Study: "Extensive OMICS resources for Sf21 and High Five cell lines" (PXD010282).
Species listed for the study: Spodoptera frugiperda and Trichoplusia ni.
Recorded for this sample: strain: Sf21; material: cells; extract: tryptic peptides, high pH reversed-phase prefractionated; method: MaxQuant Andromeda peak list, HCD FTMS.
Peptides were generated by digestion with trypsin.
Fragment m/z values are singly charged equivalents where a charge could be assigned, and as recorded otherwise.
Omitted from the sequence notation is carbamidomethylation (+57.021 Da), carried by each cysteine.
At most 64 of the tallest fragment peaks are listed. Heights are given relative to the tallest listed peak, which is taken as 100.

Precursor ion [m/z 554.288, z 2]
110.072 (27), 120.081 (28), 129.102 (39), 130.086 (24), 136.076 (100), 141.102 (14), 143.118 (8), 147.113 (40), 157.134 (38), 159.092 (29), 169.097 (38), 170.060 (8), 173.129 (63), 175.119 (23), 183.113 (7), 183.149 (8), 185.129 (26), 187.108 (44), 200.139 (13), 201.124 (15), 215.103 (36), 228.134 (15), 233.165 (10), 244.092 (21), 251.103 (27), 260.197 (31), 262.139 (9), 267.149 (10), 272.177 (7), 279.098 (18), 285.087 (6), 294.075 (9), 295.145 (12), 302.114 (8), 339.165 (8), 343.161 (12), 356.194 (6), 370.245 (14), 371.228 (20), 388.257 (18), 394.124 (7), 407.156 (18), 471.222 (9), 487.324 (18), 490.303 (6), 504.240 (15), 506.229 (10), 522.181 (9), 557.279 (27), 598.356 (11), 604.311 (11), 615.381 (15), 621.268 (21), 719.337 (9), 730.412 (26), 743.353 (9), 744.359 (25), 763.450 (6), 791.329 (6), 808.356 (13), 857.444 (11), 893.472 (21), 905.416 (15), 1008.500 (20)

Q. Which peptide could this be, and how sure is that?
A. VDYDQVQIK 0.99

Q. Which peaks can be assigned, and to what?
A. y(1)+ (147.113), y(2)+ (260.197), y(3)+ (388.257), y(4)+ (487.324), y(5)+ (615.381), y(6)+ (730.412), y(7)+ (893.472), y(8)+ (1008.500), b(2)+ (215.103), y(1)-H2O+ (129.102), y(1)-NH3+ (130.086), y(3)-H2O+ (370.245), y(3)-NH3+ (371.228), y(5)-NH3+ (598.356), a(2)+ (187.108), int(DQV) (343.161), int(QVQ) (356.194), int(DYD) (394.124), int(YDQ) (407.156), int(DQVQ) (471.222), int(YDQV) (506.229), int(DYDQ) (522.181), imm(Y) (136.076)

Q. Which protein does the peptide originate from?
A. non-specific serine/threonine protein kinase (LOC118280217, A0A9R0DJ08, Spodoptera frugiperda), residues 320 to 328; number of other genes with the same peptide: 1.

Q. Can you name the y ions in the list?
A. y1, y2, y3, y4, y5, y6, y7 and y8.